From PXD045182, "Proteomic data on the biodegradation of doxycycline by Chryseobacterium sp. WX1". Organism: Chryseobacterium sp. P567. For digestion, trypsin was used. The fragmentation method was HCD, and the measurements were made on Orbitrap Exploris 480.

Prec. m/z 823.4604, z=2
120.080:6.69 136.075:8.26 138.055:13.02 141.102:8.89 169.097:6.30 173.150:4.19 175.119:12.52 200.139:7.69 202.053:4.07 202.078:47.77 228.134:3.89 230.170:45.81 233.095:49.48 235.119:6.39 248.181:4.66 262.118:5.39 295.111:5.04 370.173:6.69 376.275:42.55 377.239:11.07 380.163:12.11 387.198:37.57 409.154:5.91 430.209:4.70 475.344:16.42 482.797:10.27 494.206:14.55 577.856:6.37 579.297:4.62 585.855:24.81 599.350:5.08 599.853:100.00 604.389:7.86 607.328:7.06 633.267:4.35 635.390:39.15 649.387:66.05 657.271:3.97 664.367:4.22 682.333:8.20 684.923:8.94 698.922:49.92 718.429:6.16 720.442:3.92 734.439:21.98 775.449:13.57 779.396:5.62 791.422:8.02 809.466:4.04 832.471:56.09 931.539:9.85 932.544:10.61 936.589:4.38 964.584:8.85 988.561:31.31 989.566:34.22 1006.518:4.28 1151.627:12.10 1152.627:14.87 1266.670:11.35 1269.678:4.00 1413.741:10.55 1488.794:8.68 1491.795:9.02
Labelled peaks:
m/z 682.333: y6+
m/z 1269.678: y9+ +TEK[TMT6plex]
m/z 377.239: b1+ +[TMT6plex]-F
m/z 607.328: b3+ +TE
m/z 964.584: b4+ +K[TMT6plex]
m/z 599.853: b6++ +PH
m/z 649.387: b7++ +V
m/z 698.922: b8++ +V
m/z 734.439: b9++ +A
m/z 430.209: y4-H2O+
m/z 936.589: a4+
m/z 120.080: imm. F
m/z 230.170: intact tag
Top hit: [TMT6plex]-FTEK[TMT6plex]PHVVAC[Carbamidomethyl]
Confidence: confident, 99%
Precursor error: -0.1 ppm
Cleavages seen: 7 of 9
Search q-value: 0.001
Peptide ends: one end was not made by the enzyme
Residues whose order the peaks leave open: T2-E3, P5-H6